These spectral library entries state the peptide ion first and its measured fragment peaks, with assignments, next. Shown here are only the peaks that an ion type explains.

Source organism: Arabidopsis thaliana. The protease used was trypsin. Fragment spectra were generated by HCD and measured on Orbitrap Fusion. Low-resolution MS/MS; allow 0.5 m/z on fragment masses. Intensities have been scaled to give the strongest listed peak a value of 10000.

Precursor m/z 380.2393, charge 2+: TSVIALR
472.45  10000 [y4+]
571.50  5737 [y5+]
359.31  4998 [y3+]
658.54  3064 [y6+]
572.52  2181 [y5+ isotope]
473.45  2155 [y4+ isotope]
659.54  1515 [y6+ isotope]
342.26  1270 [y3-NH3+]
270.19  1119 [b3-H2O+]
360.26  1070 [y3+ isotope]
288.24  850 [b3+ or y2+]
640.57  759 [y6-H2O+]
Match confidence: very high, 99%

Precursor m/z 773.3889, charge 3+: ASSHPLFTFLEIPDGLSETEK
975.61  10000 [y9+]
976.62  6235 [y9+ isotope]
488.53  4724 [y9++]
1230.76  4102 [b11+]
1231.77  3452 [b11+ isotope]
988.71  2803 [b9+]
763.54  2251 [y7+]
823.52  1711 [b8-H2O+]
841.57  1594 [b8+]
593.44  1571 [y5+ or b6+]
989.62  1495 [b9+ isotope]
878.57  1428 [y8+]
764.57  1204 [y7+ isotope]
1101.72  1141 [b10+]
970.63  1134 [b9-H2O+]
740.58  1096 [b7+]
879.64  989 [y8+ isotope]
383.30  983 [b4+]
842.60  859 [b8+ isotope]
377.34  845 [y3+]
544.89  820 [y10++]
1088.70  569 [y10+]
506.37  564 [y4+]
1343.77  544 [b12+]
1212.74  385 [b11-H2O+]
1217.78  324 [y11+]
741.46  298 [b7+ isotope]
Match confidence: very high, 99%

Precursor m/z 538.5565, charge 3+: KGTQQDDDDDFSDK
496.40  10000 [y4+]
841.49  9180 [y7+]
658.33  7070 [b6+]
726.56  6709 [y6+]
349.30  5581 [y3+]
611.48  5190 [y5+]
415.30  5117 [b4+]
543.26  3889 [b5+]
262.10  3555 [y2+]
727.62  3135 [y6+ isotope]
497.36  3118 [y4+ isotope]
888.47  2886 [b8+]
1118.63  2607 [b10+]
842.54  1865 [y7+ isotope]
633.37  1854 [b11++]
659.44  1783 [b6+ isotope]
1071.39  1400 [y9+]
Match confidence: very high, 99%

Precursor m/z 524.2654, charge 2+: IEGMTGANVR
805.60  10000 [y8+]
806.67  4417 [y8+ isotope]
934.62  3435 [y9+]
215.19  3376 [a2+]
617.47  3181 [y6+]
516.42  2238 [y5+]
300.28  1970 [b3+]
243.18  1766 [b2+]
935.63  1420 [y9+ isotope]
618.39  1071 [y6+ isotope]
748.63  641 [y7+]
916.62  578 [y9-H2O+]
517.37  538 [y5+ isotope]
787.53  359 [y8-H2O+]
459.34  323 [y4+]
749.58  248 [y7+ isotope]
388.24  226 [y3+]
309.35  204 [y6++]
Match confidence: very high, 99%

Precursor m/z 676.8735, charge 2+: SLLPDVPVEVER
1039.74  10000 [y9+]
728.56  9199 [y6+]
1040.86  4954 [y9+ isotope]
201.18  4456 [b2+]
827.62  3267 [y7+]
729.67  2874 [y6+ isotope]
942.70  1602 [y8+]
520.29  1492 [y9++]
828.61  1146 [y7+ isotope]
810.50  1093 [y7-NH3+]
811.67  723 [y7-NH3+ isotope]
577.06  696 [y10++]
314.33  677 [b3+]
943.73  630 [y8+ isotope]
1152.86  498 [y10+]
631.39  441 [y5+]
532.24  421 [y4+]
403.30  274 [y3+]
1153.79  249 [y10+ isotope]
Match confidence: very high, 99%